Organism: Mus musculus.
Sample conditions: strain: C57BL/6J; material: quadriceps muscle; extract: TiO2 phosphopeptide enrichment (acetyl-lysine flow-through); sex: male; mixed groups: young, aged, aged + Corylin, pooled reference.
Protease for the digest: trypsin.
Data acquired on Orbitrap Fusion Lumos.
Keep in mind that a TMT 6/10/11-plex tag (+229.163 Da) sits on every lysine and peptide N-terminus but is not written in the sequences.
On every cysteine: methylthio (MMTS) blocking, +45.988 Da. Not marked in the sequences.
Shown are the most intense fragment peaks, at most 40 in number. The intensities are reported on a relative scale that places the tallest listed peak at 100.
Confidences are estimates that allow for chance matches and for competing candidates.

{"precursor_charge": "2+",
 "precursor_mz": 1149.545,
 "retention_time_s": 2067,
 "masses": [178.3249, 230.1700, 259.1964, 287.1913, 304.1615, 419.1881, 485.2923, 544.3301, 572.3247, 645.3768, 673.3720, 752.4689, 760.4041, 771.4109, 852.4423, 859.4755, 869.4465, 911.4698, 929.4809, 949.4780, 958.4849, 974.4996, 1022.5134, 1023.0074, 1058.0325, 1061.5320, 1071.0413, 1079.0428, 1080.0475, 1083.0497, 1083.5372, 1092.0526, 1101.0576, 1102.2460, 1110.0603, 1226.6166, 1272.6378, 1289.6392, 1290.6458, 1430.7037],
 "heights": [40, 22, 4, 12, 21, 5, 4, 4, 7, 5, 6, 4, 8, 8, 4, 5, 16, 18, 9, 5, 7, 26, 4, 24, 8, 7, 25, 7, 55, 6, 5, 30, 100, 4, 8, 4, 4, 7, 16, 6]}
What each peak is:
304.16	y2 +ER
419.19	y3 +D
771.41	y6 +PVR
287.19	b1 +G
485.29	b3 +PT
572.32	b4 +S
673.37	b5 +T
760.40	b6 +S
859.48	b7 +V
974.50	b8 +D
1061.53	b9 +S
1289.64	b11 +ID
911.47	y8-H3PO4
1226.62	y11-H3PO4
259.20	a1
544.33	a4
645.38	a5
230.17	intact tag
Proposed sequence: GPTSTSVDSIDGT(ph)PVRDER - very strong
PTMs: phosphorylation on T13
Molecular formula: C88[13C]4H154N26[15N]O39P
Explained intensity: 31%
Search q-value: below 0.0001
Protein's organism: Mus musculus
Observed mass: 2297.075 Da